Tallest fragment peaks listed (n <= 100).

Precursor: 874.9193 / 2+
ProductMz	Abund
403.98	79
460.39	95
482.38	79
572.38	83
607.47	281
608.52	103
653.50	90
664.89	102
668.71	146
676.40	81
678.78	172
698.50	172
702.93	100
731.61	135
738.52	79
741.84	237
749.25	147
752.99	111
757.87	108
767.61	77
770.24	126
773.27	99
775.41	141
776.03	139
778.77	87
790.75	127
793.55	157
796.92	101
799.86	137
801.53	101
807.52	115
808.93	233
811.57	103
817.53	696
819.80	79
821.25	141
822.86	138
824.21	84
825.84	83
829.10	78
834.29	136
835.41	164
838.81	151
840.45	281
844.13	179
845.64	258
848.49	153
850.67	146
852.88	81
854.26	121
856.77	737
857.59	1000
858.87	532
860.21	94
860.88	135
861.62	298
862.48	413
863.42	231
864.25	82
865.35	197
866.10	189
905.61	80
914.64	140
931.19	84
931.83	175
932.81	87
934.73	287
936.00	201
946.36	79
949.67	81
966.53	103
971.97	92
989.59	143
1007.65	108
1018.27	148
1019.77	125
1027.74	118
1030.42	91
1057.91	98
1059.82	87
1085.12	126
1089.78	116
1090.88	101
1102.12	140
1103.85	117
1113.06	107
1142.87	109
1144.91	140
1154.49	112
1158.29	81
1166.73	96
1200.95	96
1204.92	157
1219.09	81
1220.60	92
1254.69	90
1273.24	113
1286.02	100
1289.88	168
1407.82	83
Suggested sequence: FSFYDASNPIFTSPR, 90%
Modifications: none | Formula: C82H113N19O24 | Monoisotopic mass: 1747.8206 Da | Share of listed intensity explained: 16% | Bonds covered: 7 of 14 | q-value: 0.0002 | Precursor neutral mass: 1747.824 Da | Stretches of unproven order: F1-Y4, P9-I10, T12-R15
Fragment annotation: y4 460.39 | y5 607.47 | y7 817.53 | y8 931.83 | y10 1089.78 | y11 1204.92 | b6 731.61 | b10 1142.87 | b11 1289.88 | b8-H2O or y8-NH3 914.64 | p-H2O++ 866.10 | y5 iso1 608.52 | y8 iso1 932.81 | y10 iso1 1090.88

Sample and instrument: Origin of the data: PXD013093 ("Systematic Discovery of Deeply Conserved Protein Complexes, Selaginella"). Source organism: Selaginella moellendorffii. Conditions of this sample: run type: fraction series; material: green tissue; extract: native protein extract, size exclusion chromatography; fraction: SEC fraction 03. Enzymatic digestion was performed using trypsin. Mass spectrometer used: Orbitrap Fusion Lumos. The fragment scans are low resolution (about ±0.5 m/z).